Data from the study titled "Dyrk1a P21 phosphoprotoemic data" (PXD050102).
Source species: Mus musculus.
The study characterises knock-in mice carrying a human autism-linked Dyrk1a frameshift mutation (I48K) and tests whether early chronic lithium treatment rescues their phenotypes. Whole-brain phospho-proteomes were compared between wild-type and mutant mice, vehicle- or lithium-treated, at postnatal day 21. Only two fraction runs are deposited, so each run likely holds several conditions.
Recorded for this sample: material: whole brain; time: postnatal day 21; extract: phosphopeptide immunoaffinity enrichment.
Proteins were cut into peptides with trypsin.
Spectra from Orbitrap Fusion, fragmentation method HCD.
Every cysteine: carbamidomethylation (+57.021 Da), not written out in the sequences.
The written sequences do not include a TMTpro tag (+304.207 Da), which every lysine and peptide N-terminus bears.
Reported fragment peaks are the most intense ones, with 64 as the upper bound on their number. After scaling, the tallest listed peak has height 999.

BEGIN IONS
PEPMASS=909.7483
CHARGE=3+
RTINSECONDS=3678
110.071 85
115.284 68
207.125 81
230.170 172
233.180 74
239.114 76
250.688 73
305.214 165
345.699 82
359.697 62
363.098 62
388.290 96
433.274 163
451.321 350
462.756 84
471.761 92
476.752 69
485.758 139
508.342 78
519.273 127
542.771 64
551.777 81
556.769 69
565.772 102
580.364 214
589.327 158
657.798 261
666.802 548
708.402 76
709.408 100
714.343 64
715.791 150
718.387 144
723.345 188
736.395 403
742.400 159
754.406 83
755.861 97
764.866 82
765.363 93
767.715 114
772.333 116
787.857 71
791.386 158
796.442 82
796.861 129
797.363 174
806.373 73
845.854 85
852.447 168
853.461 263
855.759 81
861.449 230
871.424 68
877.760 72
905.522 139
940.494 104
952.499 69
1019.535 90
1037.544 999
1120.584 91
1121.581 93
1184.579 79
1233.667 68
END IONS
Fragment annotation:
m/z 451.321: y1
m/z 580.364: y2
m/z 709.408: y3
m/z 796.442: y4
m/z 853.461: y5
m/z 940.494: y6
m/z 1037.544: y7
m/z 519.273: y7++
m/z 1184.579: y8
m/z 433.274: b1
m/z 715.791: b9++
m/z 772.333: b10++
m/z 845.854: b11++
m/z 1019.535: y7-H2O
m/z 1120.584: y8-CH4SO
m/z 1233.667: y9-CH4SO
m/z 589.327: b3-H3PO4
m/z 736.395: b4-H3PO4
m/z 485.758: b6-H3PO4++
m/z 565.772: b7-H3PO4++
m/z 666.802: b9-H3PO4++
m/z 723.345: b10-H3PO4++
m/z 796.861: b11-H3PO4++
m/z 363.098: internal CSD
m/z 110.071: imm(H)
m/z 305.214: tag ion
m/z 797.363: b11-H3PO4++ isotope
m/z 1121.581: y8-CH4SO isotope
Proposed sequence: QSS[Phospho]FPHCSDLM[Oxidation]PSGSEEK - 0.65; else QS[Phospho]SFPHCSDLM[Oxidation]PSGSEEK - 0.30
Protein's organism: Mus musculus
Measured neutral mass: 2726.223 Da